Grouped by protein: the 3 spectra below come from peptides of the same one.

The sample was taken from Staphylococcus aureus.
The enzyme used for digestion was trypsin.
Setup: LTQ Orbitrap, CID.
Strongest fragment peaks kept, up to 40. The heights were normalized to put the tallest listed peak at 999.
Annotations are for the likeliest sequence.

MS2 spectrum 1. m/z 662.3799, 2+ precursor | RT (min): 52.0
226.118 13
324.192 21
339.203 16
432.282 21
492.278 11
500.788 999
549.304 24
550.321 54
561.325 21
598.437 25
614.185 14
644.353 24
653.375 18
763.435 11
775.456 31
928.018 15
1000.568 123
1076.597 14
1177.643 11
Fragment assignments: internal-PQ at 226.118, b3 at 324.192, internal-PQI at 339.203, y4 at 432.282, y9-NH3²⁺ at 492.278, y9²⁺ at 500.788, b5 at 549.304, y10²⁺ at 550.321, y5 at 561.325, precursor-H2O²⁺ at 653.375, b7 at 763.435, y7 at 775.456, y9 at 1000.568, b10 at 1076.597, b11 at 1177.643
Possible identities:
* (-17.03)-QIVPQITEALTK 99%

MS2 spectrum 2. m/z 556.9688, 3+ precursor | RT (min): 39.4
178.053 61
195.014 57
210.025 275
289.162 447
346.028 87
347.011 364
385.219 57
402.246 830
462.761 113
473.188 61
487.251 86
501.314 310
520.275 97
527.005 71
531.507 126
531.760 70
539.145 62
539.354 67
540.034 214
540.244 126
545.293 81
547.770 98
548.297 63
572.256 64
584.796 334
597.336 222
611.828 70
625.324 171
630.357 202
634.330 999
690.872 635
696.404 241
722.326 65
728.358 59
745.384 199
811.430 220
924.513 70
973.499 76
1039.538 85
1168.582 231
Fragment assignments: y2 at 289.162, y3-NH3 at 385.219, y3 at 402.246, internal-DLDE at 473.188, y8²⁺ at 487.251, y4 at 501.314, b6 at 597.336, y5 at 630.357, b7 at 696.404, y6-NH3 at 728.358, y6 at 745.384, b8 at 811.430, b9 at 924.513, y8 at 973.499, b10 at 1039.538, b11 at 1168.582
Possible identities:
* IAQVNAVDLDEVLNR 99%

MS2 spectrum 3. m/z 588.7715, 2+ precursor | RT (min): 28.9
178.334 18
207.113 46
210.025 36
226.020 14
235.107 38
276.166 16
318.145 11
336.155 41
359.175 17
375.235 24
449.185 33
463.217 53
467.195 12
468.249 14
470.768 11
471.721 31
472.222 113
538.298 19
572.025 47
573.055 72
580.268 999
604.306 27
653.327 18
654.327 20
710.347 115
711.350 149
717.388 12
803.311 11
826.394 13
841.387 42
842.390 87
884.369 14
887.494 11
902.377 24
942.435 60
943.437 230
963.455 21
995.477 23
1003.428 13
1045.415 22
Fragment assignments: a2 at 207.113, b2 at 235.107, y2 at 276.166, b3-H2O at 318.145, b3 at 336.155, y3 at 375.235, b4-H2O at 449.185, b4 at 467.195, y8²⁺ at 471.721, y4 at 538.298, y5 at 653.327, y6 at 710.347, y7 at 841.387, y8 at 942.435
Possible identities:
* SFTMGDYVTR 99%

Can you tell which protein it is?
Probable manganese-dependent inorganic pyrophosphatase (ppaC, P65752).

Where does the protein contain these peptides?
SFTMGDYVTR (206-215), IAQVNAVDLDEVLNR (216-230), QIVPQITEALTK (298-309).

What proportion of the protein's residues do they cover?
Sequence coverage is 12% (37 of 309 residues).